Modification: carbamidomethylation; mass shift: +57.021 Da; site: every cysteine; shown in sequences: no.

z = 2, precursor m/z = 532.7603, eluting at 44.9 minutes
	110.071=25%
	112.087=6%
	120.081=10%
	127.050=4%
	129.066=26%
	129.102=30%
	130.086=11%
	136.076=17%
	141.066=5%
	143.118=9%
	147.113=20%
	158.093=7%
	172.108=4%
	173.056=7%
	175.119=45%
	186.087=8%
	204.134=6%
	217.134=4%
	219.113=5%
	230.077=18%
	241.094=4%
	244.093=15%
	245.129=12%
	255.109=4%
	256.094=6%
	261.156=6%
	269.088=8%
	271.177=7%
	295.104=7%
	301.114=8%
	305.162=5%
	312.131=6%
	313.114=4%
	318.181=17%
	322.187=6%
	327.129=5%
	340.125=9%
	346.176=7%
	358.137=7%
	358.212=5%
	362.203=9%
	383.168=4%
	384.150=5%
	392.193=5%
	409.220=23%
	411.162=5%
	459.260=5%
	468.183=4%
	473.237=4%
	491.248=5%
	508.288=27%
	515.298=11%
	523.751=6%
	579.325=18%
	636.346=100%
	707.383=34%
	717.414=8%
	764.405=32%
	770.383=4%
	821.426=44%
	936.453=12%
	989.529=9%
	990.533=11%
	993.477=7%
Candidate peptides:
  AGDGGAGAVSFR: secure, 99%
Formula: C44H69N15O16
Explained intensity: 61%
Bonds covered: 11 of 11
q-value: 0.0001
Protein match: GTPase Obg (obgE, A0A857DEL4)
Position in protein: 12-23
Measured neutral mass: 1063.506 Da
Residues whose order the peaks leave open: none
Fragment assignments:
	110.071=25% "unknown"
	112.087=6% "R-NH3 immonium"
	120.081=10% "F immonium"
	127.050=4% "unknown"
	129.066=26% "b2"
	129.102=30% "unknown"
	130.086=11% "unknown"
	136.076=17% "unknown"
	141.066=5% "unknown"
	143.118=9% "unknown"
	147.113=20% "unknown"
	158.093=7% "y1-NH3"
	172.108=4% "unknown"
	173.056=7% "internal GD"
	175.119=45% "y1"
	186.087=8% "internal GGA"
	204.134=6% "unknown"
	217.134=4% "unknown"
	219.113=5% "unknown"
	230.077=18% "internal GDG"
	241.094=4% "unknown"
	244.093=15% "b3"
	245.129=12% "unknown"
	255.109=4% "unknown"
	256.094=6% "unknown"
	261.156=6% "unknown"
	269.088=8% "unknown"
	271.177=7% "unknown"
	295.104=7% "unknown"
	301.114=8% "b4"
	305.162=5% "y2-NH3"
	312.131=6% "unknown"
	313.114=4% "unknown"
	318.181=17% "unknown"
	322.187=6% "y2"
	327.129=5% "unknown"
	340.125=9% "b5-H2O"
	346.176=7% "unknown"
	358.137=7% "b5"
	358.212=5% "unknown"
	362.203=9% "unknown"
	383.168=4% "unknown"
	384.150=5% "unknown"
	392.193=5% "y3-NH3"
	409.220=23% "y3"
	411.162=5% "b6-H2O"
	459.260=5% "unknown"
	468.183=4% "b7-H2O"
	473.237=4% "unknown"
	491.248=5% "unknown"
	508.288=27% "y4"
	515.298=11% "unknown"
	523.751=6% "precursor-H2O++"
	579.325=18% "y5"
	636.346=100% "y6"
	707.383=34% "y7"
	717.414=8% "unknown"
	764.405=32% "y8"
	770.383=4% "unknown"
	821.426=44% "y9"
	936.453=12% "y10"
	989.529=9% "unknown"
	990.533=11% "unknown"
	993.477=7% "y11"

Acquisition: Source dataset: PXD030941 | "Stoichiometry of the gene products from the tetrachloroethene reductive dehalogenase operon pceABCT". Source species: Dehalobacter restrictus. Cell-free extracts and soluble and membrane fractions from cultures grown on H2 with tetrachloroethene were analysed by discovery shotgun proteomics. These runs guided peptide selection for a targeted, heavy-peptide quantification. Proteins were proteolysed with trypsin. MS2 spectra: HCD, acquired on Orbitrap Exploris 480.